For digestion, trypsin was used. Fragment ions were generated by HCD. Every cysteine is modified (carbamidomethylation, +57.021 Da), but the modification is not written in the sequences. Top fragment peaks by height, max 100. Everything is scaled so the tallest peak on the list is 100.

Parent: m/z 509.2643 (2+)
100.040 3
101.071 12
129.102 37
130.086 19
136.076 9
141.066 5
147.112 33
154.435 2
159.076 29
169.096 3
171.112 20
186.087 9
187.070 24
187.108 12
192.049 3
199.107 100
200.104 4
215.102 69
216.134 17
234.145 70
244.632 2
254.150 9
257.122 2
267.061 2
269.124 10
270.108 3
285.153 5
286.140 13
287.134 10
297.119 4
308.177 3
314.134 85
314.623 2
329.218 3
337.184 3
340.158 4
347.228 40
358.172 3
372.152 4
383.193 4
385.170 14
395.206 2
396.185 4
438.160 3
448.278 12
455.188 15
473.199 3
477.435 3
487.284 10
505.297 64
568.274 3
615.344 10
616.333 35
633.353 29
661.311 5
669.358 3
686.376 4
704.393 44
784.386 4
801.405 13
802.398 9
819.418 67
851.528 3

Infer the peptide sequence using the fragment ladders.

The precursor appears at m/z 509.2643 with charge 2+; its neutral mass is 1016.514 Da.

Start at 19.018 (water plus a proton) and follow the y series from the C-terminus:
y1 147.112: +128.094 = K
y2 234.145: +87.033 = S
y3 347.228: +113.083 = L/I
y4 448.278: +101.050 = T
y5 505.297: +57.019 = G
y6 633.353: +128.056 = Q
y7 704.393: +71.040 = A
y8 819.418: +115.025 = D
From: last y ion; to: whole peptide (MH+); difference: 198.10 = a gap that fits P + T (order open)

b ladder as read from the N-terminus, with a proton (1.007) as the base:
b1 100.040: +99.033 = G with the terminal +42.01
b2 199.107: +99.067 = V
b3 314.134: +115.027 = D
b4 385.170: +71.036 = A
b? 784.386: +399.216 = a gap that this step does not resolve
MH+ less water exceeds the last b ion by 215.12, corresponding to a gap that fits K + S (order open)

Assigned peptide (+42.01)-GVDAQGTLSK, theoretical mass 1016.514 Da. These steps cannot tell L from I.

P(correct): 99%
Fragment matches: 147.11 (y1), 234.15 (y2), 347.23 (y3), 448.28 (y4), 505.30 (y5), 633.35 (y6), 704.39 (y7), 819.42 (y8), 100.04 (b1), 199.11 (b2), 314.13 (b3), 385.17 (b4), 784.39 (b8), 129.10 (y1-H2O), 130.09 (y1-NH3), 216.13 (y2-H2O), 329.22 (y3-H2O), 487.28 (y5-H2O), 615.34 (y6-H2O), 616.33 (y6-NH3), 308.18 (y6-H2O(2+)), 686.38 (y7-H2O), 801.41 (y8-H2O), 802.40 (y8-NH3), 171.11 (a2), 286.14 (a3), 141.07 (GT-H2O internal), 159.08 (GT internal), 186.09 (QG internal), 187.07 (DA internal), 187.11 (VD-CO internal), 200.10 (AQ internal), 215.10 (VD internal), 257.12 (AQG internal), 269.12 (QGT-H2O internal), 287.13 (QGT internal), 358.17 (AQGT internal), 372.15 (DAQG internal), 101.07 (immonium Q)